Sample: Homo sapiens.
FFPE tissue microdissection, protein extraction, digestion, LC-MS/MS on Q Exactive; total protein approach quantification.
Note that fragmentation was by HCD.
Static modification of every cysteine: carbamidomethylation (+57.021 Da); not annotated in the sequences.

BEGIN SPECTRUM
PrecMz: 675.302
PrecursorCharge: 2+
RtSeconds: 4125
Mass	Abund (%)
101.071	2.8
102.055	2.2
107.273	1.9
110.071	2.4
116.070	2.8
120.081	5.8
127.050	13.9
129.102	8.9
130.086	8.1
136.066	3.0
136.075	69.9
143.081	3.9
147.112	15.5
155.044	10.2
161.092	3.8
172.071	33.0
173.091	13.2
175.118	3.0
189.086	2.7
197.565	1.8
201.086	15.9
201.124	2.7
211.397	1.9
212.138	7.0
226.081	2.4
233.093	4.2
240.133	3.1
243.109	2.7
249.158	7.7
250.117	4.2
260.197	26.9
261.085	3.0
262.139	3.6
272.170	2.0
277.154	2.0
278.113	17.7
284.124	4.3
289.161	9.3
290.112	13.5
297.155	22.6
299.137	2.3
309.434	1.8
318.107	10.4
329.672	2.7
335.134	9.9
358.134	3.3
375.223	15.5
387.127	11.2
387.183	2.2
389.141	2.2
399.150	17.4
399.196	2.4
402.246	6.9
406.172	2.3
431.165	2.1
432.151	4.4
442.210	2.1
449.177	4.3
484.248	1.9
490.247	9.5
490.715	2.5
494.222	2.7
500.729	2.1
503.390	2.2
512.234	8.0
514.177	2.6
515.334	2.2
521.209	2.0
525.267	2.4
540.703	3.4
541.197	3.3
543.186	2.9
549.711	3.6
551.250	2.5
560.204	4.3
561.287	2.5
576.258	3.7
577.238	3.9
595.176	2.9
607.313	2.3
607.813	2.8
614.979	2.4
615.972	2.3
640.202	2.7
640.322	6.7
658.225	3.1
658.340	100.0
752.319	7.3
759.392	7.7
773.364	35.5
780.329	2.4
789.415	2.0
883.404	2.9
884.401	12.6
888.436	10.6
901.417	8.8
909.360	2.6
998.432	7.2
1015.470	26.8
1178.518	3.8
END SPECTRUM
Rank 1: GNYNQDPADDLK
Estimated confidence: 99%
Runners-up: none
Molecular formula: C56H84N16O23 | Calculated monoisotopic mass: 1348.5895 Da | Matched intensity: 65% | Bonds covered: 10 of 11 | Measured neutral mass: 1348.589 Da
Fragment assignments: 147.112 = y1; 260.197 = y2; 375.223 = y3; 490.247 = y4; 561.287 = y5; 658.340 = y6; 329.672 = y6²⁺; 773.364 = y7; 387.183 = y7²⁺; 901.417 = y8; 1015.470 = y9; 1178.518 = y10; 172.071 = b2; 335.134 = b3; 449.177 = b4; 577.238 = b5; 129.102 = y1-H2O; 130.086 = y1-NH3; 640.322 = y6-H2O; 883.404 = y8-H2O; 884.401 = y8-NH3; 442.210 = y8-H2O²⁺; 998.432 = y9-NH3; 155.044 = b2-NH3; 318.107 = b3-NH3; 431.165 = b4-H2O; 432.151 = b4-NH3; 560.204 = b5-NH3; 243.109 = NQ internal; 250.117 = NY-CO internal; 278.113 = NY internal; 284.124 = DPA internal; 358.134 = NQD internal; 399.150 = DPAD internal; 406.172 = YNQ internal; 512.234 = PADDL internal; 101.071 = immonium Q; 136.075 = immonium Y